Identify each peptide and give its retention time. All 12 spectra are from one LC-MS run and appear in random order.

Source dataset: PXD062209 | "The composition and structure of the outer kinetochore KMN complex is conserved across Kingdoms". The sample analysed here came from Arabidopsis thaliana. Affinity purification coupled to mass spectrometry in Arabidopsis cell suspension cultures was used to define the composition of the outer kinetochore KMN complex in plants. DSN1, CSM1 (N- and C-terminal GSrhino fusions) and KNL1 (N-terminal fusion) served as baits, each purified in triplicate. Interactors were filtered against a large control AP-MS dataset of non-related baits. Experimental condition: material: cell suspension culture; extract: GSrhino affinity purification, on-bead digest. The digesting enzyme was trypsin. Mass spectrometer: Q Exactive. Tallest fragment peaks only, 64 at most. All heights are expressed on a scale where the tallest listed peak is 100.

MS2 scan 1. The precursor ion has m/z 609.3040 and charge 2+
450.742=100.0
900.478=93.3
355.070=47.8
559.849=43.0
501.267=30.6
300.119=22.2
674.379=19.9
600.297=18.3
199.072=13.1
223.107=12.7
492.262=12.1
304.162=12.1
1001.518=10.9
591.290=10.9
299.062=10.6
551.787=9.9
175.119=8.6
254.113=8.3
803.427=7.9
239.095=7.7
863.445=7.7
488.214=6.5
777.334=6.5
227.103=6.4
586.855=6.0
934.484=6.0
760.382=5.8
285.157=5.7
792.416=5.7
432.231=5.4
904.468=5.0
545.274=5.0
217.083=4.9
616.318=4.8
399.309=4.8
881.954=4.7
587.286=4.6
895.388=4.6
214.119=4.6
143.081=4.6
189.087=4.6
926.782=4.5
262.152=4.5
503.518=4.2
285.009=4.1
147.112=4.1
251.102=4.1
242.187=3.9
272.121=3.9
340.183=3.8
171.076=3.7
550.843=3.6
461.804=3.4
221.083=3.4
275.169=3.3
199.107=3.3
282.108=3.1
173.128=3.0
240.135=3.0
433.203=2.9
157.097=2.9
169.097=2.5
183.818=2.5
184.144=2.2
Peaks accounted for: y1 +R at 175.119; y2 +E at 304.162; y3 +E at 433.203; y5 +LK at 674.379; y6 +E at 803.427; y7 +P at 900.478; y7²⁺ at 450.742; y8 +T at 1001.518; y8²⁺ at 501.267; y9²⁺ +T at 551.787; b2 +DT at 217.083; y8-H2O²⁺ at 492.262; b2-H2O at 199.072; b3-H2O at 300.119; a2 at 189.087; precursor-H2O²⁺ at 600.297; internal TP at 199.107; internal PE at 227.103; internal LK at 242.187
Rank 1: DTTPELKEER (very strong, 99%)
Retention time: 15.8 min

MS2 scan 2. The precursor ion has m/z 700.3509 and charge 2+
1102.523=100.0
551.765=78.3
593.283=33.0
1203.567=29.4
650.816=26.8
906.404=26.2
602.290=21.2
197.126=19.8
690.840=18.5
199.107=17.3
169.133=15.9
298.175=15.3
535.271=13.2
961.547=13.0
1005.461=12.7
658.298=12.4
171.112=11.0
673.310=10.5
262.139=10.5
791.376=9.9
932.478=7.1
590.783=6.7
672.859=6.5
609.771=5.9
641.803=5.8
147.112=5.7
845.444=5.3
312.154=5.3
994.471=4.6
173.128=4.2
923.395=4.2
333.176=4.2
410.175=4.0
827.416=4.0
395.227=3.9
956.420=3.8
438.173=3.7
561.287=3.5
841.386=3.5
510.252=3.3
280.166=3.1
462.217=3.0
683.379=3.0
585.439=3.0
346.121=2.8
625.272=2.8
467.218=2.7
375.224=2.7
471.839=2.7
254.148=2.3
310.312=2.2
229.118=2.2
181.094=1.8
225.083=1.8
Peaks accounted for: y1 +K at 147.112; y2 +D at 262.139; y3 +A at 333.176; y4 +E at 462.217; y5 +V at 561.287; y7 +TE at 791.376; y8 +D at 906.404; y9 +V at 1005.461; y10 +P at 1102.523; y10²⁺ at 551.765; y11 +T at 1203.567; y11²⁺ at 602.290; y12²⁺ +P at 650.816; b2 +VP at 197.126; b3 +T at 298.175; b4 +P at 395.227; y11-H2O²⁺ at 593.283; y12-H2O²⁺ at 641.803; b3-H2O at 280.166; a2 at 169.133; internal PT-CO at 171.112; internal PT at 199.107; internal EV at 229.118; internal PVD at 312.154; internal DTE at 346.121; internal PTPVD at 510.252
Rank 1: VPTPVDTEVEADK (very strong, 99%)
Retention time: 27.4 min

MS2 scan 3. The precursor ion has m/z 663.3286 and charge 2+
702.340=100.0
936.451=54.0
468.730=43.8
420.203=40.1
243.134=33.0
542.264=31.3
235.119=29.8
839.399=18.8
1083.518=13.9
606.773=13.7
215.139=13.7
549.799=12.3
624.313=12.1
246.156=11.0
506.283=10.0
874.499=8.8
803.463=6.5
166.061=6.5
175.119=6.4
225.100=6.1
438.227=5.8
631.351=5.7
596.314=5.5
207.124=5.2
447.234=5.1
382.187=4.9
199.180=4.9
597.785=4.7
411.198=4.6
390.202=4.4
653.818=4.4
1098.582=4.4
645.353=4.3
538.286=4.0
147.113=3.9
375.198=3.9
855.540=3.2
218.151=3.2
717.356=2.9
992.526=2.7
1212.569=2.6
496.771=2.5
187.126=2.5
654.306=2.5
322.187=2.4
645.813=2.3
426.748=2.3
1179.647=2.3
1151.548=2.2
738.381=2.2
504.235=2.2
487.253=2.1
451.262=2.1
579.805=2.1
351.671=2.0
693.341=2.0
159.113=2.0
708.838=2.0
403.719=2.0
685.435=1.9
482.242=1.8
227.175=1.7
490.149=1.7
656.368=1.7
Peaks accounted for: y1 +R at 175.119; y2 +A at 246.156; y3 +E at 375.198; y4 +E at 504.235; y6 +PT at 702.340; y6²⁺ at 351.671; y7 +H at 839.399; y7²⁺ at 420.203; y8 +P at 936.451; y8²⁺ at 468.730; y9 +F at 1083.518; y9²⁺ at 542.264; y10 +E at 1212.569; b2 +IE at 243.134; b3 +F at 390.202; b4 +P at 487.253; b5 +H at 624.313; y7-H2O²⁺ at 411.198; y10-H2O²⁺ at 597.785; a2 at 215.139; a5 at 596.314; internal PH-CO at 207.124; internal PH at 235.119; internal FPH at 382.187
Rank 1: IEFPHPTEEAR (very strong, 99%)
Further peaks fit a co-eluting peptide: LISHAGSLTNLAK [z=2] - y1 at 147.113; y2 at 218.151; b2 at 227.175; b4 at 451.262; y8 at 803.463; y9 at 874.499; y11 at 1098.582
Retention time: 30.2 min

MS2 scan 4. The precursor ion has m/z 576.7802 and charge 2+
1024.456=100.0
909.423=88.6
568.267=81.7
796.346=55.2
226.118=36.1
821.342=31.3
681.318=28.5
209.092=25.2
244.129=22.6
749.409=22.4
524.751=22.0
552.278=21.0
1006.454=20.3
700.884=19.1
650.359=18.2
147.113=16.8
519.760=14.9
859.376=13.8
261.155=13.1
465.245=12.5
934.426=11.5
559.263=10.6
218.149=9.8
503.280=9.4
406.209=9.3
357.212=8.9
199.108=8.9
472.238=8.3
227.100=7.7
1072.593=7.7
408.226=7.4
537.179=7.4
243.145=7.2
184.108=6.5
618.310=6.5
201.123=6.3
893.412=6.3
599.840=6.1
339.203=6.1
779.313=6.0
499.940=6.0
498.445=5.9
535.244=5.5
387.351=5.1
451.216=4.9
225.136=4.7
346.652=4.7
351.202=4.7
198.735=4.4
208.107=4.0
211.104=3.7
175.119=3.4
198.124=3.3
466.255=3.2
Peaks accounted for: y1 +K at 147.113; y3 +GF at 351.202; y4 +G at 408.226; y5 +G at 465.245; y6 +S at 552.278; y7 +E at 681.318; y8 +D at 796.346; y9 +I at 909.423; y10 +D at 1024.456; b2 +KD at 244.129; b3 +I at 357.212; b4 +D at 472.238; b9 at 859.376; b10 +F at 1006.454; y6-NH3 at 535.244; y8-NH3 at 779.313; b2-H2O at 226.118; b2-NH3 at 227.100; b3-H2O at 339.203; precursor-NH3²⁺ at 568.267
Rank 1: KDIDESGGGFK (very strong, 99%)
Retention time: 14.7 min

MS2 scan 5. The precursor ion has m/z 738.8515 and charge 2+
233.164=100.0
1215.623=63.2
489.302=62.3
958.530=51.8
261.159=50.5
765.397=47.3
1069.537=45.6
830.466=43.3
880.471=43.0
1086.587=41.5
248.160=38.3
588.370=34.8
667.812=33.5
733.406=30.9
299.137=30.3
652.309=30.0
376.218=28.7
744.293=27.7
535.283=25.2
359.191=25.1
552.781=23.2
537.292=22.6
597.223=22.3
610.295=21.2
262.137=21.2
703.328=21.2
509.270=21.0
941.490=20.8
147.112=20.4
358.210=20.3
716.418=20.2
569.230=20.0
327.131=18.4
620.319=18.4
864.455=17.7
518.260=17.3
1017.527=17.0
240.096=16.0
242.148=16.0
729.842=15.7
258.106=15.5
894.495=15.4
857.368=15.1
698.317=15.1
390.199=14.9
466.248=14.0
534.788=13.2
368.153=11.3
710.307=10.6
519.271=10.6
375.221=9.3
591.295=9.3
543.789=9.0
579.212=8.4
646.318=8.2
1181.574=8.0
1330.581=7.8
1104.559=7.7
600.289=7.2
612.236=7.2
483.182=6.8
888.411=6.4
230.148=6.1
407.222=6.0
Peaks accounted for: y1 +K at 147.112; y2 +D at 262.137; y3 +L at 375.221; y5 +GS at 519.271; y6 +T at 620.319; y7 +L at 733.406; y8 +F at 880.471; y9 +H at 1017.527; y9²⁺ at 509.270; y10 +S at 1104.559; y10²⁺ at 552.781; y11²⁺ +D at 610.295; y12²⁺ +D at 667.812; y13²⁺ +A at 703.328; b3 +AAD at 258.106; b6 +DSH at 597.223; b7 +F at 744.293; b8 +L at 857.368; b13 at 1330.581; b3-H2O at 240.096; b6-H2O at 579.212; a6 at 569.230; precursor-H2O²⁺ at 729.842; internal LTGS at 359.191
Rank 1: AADDSHFLTGSLDK (very strong, 99%)
Further peaks fit a co-eluting peptide: FLEQQNQVLQTK [z=2] - y2 at 248.160; b2 at 261.159; y3 at 376.218; b3 at 390.199; y4 at 489.302; b4 at 518.260; y5 at 588.370; b5 at 646.318; y7 at 830.466; b7 at 888.411; y8 at 958.530; y9 at 1086.587; y10 at 1215.623
Retention time: 31.2 min

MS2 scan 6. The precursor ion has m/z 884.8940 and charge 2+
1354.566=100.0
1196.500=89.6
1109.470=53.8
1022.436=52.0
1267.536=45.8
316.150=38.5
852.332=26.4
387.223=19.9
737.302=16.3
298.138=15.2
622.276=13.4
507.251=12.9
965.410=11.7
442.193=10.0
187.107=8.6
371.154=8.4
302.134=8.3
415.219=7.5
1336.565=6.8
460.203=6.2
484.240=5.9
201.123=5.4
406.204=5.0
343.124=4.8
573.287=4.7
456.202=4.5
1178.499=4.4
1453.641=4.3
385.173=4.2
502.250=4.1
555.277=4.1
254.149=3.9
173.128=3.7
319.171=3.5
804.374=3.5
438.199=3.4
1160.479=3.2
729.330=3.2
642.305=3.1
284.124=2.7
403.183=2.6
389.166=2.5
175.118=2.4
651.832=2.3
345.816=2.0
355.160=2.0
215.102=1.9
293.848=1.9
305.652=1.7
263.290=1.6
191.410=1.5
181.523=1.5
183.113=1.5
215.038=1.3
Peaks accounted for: y1 +R at 175.118; y3 +GS at 319.171; y4 +S at 406.204; y5 +T at 507.251; y6 +D at 622.276; y7 +D at 737.302; y8 +D at 852.332; y9 +L at 965.410; y10 +G at 1022.436; y11 +S at 1109.470; y12 +S at 1196.500; y13 +A at 1267.536; y14 +S at 1354.566; y15 +V at 1453.641; b2 +IS at 201.123; b3 +D at 316.150; b4 +V at 415.219; b5 +S at 502.250; b6 +A at 573.287; b9 +SSG at 804.374; y12-H2O at 1178.499; y14-H2O at 1336.565; b2-H2O at 183.113; b3-H2O at 298.138; b5-H2O at 484.240; b6-H2O at 555.277; b7-H2O at 642.305; a2 at 173.128; a4 at 387.223; internal VS at 187.107; internal DV at 215.102; internal SDV-H2O at 284.124; internal SDV at 302.134; internal SDVS at 389.166
Rank 1: ISDVSASSGLDDDTSGSR (very strong, 99%)
Retention time: 22.8 min

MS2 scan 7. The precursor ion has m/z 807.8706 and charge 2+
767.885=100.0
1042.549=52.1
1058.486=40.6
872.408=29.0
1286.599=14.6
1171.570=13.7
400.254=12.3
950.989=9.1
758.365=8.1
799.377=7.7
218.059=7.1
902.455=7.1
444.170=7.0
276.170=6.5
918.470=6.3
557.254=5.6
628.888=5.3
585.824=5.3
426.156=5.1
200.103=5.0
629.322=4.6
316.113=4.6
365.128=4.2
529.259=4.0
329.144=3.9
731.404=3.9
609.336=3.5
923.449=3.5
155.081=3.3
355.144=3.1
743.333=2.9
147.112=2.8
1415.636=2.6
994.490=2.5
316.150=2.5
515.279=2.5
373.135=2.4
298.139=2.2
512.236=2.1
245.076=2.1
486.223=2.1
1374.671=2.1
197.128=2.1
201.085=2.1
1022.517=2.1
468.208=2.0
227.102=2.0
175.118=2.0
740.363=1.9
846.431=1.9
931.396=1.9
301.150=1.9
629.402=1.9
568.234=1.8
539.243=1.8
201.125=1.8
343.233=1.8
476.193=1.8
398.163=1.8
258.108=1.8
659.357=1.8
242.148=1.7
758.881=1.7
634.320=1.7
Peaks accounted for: y1 +K at 147.112; y3 +PV at 343.233; y4 +G at 400.254; y5 +D at 515.279; y6 +N at 629.322; y7 +E at 758.365; y8 +N at 872.408; y9 +W at 1058.486; y10 +L at 1171.570; y11 +D at 1286.599; y12 +E at 1415.636; b3 +AGA at 200.103; b4 +E at 329.144; b5 +D at 444.170; b6 +L at 557.254; b7 +W at 743.333; b5-H2O at 426.156; b6-H2O at 539.243; a4 at 301.150; a6 at 529.259; internal GAE at 258.108; internal AED at 316.113; internal GAED at 373.135
Rank 1: AGAEDLWNENDGPVK (very strong, 99%)
Retention time: 33.7 min

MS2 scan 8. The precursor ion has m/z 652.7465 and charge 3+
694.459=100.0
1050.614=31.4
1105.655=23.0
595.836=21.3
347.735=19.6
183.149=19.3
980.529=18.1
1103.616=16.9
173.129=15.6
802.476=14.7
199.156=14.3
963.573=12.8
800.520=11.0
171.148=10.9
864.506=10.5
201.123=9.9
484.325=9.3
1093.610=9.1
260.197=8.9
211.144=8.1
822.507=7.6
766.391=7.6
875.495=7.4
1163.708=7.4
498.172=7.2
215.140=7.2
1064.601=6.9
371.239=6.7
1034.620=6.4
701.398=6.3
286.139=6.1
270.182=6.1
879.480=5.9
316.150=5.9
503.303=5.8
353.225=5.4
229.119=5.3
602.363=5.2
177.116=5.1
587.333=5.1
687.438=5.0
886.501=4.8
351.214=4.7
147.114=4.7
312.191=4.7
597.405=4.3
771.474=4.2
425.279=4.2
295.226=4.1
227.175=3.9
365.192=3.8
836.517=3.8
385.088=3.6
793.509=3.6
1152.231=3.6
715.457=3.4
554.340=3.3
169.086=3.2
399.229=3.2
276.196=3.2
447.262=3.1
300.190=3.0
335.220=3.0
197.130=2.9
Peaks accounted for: y3 +PVR at 371.239; y4 +L at 484.325; y5 +I at 597.405; y6 +P at 694.459; y6²⁺ at 347.735; b2 +VP at 197.130; b4 +VG at 353.225; b9 at 822.507; b11 +ID at 1050.614; b12 +L at 1163.708; y15-H2O²⁺ at 793.509; internal VLG at 270.182; internal GID at 286.139; internal SLV at 300.190
Rank 1: VPVGSLVLGIDLVPILPVR (very strong, 99%)
Retention time: 49.8 min

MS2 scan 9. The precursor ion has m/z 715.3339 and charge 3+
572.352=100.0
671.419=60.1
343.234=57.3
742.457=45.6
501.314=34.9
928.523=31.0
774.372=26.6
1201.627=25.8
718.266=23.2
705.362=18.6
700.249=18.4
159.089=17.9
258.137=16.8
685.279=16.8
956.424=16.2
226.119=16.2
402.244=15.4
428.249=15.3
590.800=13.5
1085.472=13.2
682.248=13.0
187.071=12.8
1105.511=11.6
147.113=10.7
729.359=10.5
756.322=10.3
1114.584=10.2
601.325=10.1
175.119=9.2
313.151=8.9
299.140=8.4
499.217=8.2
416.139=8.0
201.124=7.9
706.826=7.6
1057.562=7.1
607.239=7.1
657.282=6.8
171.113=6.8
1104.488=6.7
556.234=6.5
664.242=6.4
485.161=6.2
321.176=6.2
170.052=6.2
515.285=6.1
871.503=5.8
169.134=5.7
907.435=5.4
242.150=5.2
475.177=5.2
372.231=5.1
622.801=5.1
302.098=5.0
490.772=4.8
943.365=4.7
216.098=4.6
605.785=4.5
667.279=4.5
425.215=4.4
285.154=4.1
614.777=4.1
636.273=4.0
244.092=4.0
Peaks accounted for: y1 +R at 175.119; y3 +NI at 402.244; y4 +V at 501.314; y5 +A at 572.352; y6 +V at 671.419; y7 +A at 742.457; y8 +E at 871.503; y9 +G at 928.523; y10 +E at 1057.562; y11 +G at 1114.584; y12 +S at 1201.627; b3 +GGE at 244.092; b5 +GD at 416.139; b8 +SSQ at 718.266; b10 +PQ at 943.365; y14-NH3²⁺ at 705.362; b6-H2O at 485.161; b8-H2O at 700.249; a3 at 216.098; internal AV at 171.113; internal GE at 187.071; internal QP at 226.119; internal AVA at 242.150; internal AVN at 285.154; internal EGD at 302.098; internal SQP at 313.151; internal PQSGE at 499.217; internal PQSGEG at 556.234
Rank 1: GGEGDSSQPQSGEGEAVAVNIR (very strong, 99%)
Retention time: 29.5 min

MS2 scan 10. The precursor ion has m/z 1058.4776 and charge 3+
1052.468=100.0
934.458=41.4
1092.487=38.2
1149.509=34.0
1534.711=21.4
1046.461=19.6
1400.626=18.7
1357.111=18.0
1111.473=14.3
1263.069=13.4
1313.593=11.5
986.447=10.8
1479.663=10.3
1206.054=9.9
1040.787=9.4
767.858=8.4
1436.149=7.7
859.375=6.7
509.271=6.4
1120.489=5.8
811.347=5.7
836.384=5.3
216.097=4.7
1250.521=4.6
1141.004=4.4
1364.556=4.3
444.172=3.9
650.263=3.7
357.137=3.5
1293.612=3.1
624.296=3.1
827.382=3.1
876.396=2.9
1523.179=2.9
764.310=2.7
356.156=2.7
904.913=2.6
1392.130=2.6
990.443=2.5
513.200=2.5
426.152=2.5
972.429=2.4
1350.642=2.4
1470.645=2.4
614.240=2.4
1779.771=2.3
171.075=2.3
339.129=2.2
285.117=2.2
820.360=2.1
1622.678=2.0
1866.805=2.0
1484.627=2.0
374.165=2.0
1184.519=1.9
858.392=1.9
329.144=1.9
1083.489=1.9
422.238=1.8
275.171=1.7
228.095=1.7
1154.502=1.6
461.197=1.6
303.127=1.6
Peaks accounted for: y3 +GAK at 275.171; y4 +F at 422.238; y5 +S at 509.271; y6 +D at 624.296; y9 +PNV at 934.458; y12 +PFD at 1293.612; y15 +PSG at 1534.711; y15²⁺ at 767.858; y16²⁺ +H at 836.384; y17²⁺ +H at 904.913; y18²⁺ +Y at 986.447; y20²⁺ +PD at 1092.487; y21²⁺ +N at 1149.509; y22²⁺ +I at 1206.054; y23²⁺ +N at 1263.069; y24²⁺ +T at 1313.593; y25²⁺ +S at 1357.111; y26²⁺ +S at 1400.626; y27²⁺ +A at 1436.149; y28²⁺ +S at 1479.663; y29²⁺ +S at 1523.179; b2 +QS at 216.097; b3 +S at 303.127; b4 +A at 374.165; b5 +S at 461.197; b9 at 876.396; b10 +N at 990.443; b15²⁺ at 820.360; b21²⁺ at 1120.489; y16-H2O²⁺ at 827.382; y20-H2O²⁺ at 1083.489; y21-NH3²⁺ at 1141.004; y28-H2O²⁺ at 1470.645; b3-H2O at 285.117; b4-H2O at 356.156; b4-NH3 at 357.137; b5-NH3 at 444.172; b9-H2O at 858.392; b9-NH3 at 859.375; b10-H2O at 972.429; b12-H2O at 1184.519; b14-H2O at 1484.627; b15-NH3 at 1622.678; b15-H2O²⁺ at 811.347; b21-H2O²⁺ at 1111.473; precursor-H2O³⁺ at 1052.468; internal NVD at 329.144; internal PDYHH at 650.263
Rank 1: QSSASSTNINPDYHHPSGPFDPNVDSFGAK (very strong, 99%)
Retention time: 35.6 min

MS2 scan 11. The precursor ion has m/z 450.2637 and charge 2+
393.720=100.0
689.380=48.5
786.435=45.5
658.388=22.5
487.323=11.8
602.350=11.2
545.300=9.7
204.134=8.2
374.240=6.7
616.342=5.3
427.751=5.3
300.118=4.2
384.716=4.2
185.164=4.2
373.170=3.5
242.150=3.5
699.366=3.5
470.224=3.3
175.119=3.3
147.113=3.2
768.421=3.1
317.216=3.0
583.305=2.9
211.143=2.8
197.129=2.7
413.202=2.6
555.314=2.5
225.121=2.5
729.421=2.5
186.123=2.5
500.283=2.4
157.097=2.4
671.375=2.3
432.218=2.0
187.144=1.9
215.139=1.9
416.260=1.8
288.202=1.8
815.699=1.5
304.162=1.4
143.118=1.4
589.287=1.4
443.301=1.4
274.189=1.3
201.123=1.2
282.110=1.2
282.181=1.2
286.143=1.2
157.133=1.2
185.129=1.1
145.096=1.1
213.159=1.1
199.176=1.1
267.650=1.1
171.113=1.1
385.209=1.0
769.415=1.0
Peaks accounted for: y1 +K at 147.113; y2 +G at 204.134; y3 +L at 317.216; y4 +G at 374.240; y5 +L at 487.323; y6 +D at 602.350; y7 +S at 689.380; y8 +P at 786.435; y8²⁺ at 393.720; b2 +LP at 211.143; b4 +SD at 413.202; b6 +LG at 583.305; y2-H2O at 186.123; y7-H2O at 671.375; y8-H2O at 768.421; y8-NH3 at 769.415; y8-H2O²⁺ at 384.716; y8-NH3²⁺ at 385.209; a6 at 555.314; internal LG-CO at 143.118; internal LG at 171.113; internal PSD-H2O at 282.110; internal PSD at 300.118; internal SDLG at 373.170; internal PSDLG at 470.224
Rank 1: LPSDLGLGK (very strong, 99%)
Retention time: 31.1 min

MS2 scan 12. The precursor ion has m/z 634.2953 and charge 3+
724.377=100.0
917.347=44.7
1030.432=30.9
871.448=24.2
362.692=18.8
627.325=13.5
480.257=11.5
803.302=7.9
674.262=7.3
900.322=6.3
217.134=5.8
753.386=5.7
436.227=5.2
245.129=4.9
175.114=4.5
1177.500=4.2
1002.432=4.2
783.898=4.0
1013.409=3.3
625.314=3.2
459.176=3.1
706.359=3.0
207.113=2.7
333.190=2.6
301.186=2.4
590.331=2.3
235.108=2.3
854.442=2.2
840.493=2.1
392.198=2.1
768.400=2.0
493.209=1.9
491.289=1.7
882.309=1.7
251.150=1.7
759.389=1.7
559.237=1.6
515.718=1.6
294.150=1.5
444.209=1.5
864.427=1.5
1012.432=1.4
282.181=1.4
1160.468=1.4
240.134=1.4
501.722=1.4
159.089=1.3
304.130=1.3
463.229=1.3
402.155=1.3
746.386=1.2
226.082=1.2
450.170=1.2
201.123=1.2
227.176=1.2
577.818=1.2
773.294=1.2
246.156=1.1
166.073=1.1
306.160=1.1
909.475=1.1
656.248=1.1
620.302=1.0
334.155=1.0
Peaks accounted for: y2 +AR at 246.156; y3 +S at 333.190; y4 +F at 480.257; y5 +F at 627.325; y6 +P at 724.377; y6²⁺ at 362.692; y7 +F at 871.448; y7²⁺ at 436.227; b4 at 444.209; b5 +D at 559.237; b6 +D at 674.262; b7 +E at 803.302; b7²⁺ at 402.155; b8 +N at 917.347; b8²⁺ at 459.176; b9 +I at 1030.432; b9²⁺ at 515.718; b10 +F at 1177.500; y4-NH3 at 463.229; b2-H2O at 240.134; b6-H2O at 656.248; b8-NH3 at 900.322; b8-H2O²⁺ at 450.170; b9-NH3 at 1013.409; b10-NH3 at 1160.468; a3 at 301.186; a9 at 1002.432; internal FS-CO at 207.113; internal FP-CO at 217.134; internal FS at 235.108; internal FP at 245.129; internal FPF at 392.198
Rank 1: KEADDDENIFPFFSAR (very strong, 99%)
Retention time: 44.2 min